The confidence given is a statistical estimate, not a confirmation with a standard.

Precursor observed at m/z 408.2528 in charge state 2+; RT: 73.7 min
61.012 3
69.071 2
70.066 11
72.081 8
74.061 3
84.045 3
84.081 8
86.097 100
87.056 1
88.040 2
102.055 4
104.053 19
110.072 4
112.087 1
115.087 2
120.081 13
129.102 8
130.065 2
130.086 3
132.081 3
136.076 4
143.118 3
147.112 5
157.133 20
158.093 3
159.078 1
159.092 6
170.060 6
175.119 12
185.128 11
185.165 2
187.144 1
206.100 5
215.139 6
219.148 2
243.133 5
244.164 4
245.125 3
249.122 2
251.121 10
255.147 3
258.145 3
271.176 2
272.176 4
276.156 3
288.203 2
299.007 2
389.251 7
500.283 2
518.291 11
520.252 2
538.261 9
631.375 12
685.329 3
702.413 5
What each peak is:
- 175.12: y1 +R
- 288.20: y2 +L
- 389.25: y3 +T
- 518.29: y4 +E
- 631.38: y5 +L
- 702.41: y6 +A
- 185.13: b2 +LA
- 158.09: y1-NH3
- 271.18: y2-NH3
- 500.28: y4-H2O
- 157.13: a2
- 187.14: int(TL-CO)
- 215.14: int(TL)
- 243.13: int(LE)
- 74.06: T immonium
- 84.05: E-H2O immonium
- 86.10: L/I immonium
- 102.06: E immonium
- 112.09: R-NH3 immonium
Candidate sequences:
1. LALETLR: 99%
Modifications: none
Calculated monoisotopic mass: 814.4913 Da
Share of listed intensity explained: 55%
Cleavages seen: 6 of 6
Measured neutral mass: 814.491 Da
Residues whose order the peaks leave open: none

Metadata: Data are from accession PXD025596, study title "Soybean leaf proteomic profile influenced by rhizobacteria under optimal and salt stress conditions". Sample origin: Glycine max. The sample: material: leaf; setting: growth chamber, vermiculite; time: 28 days after planting. Proteins were subjected to digestion with trypsin. The mass spectrometer used for acquisition was Q Exactive HF.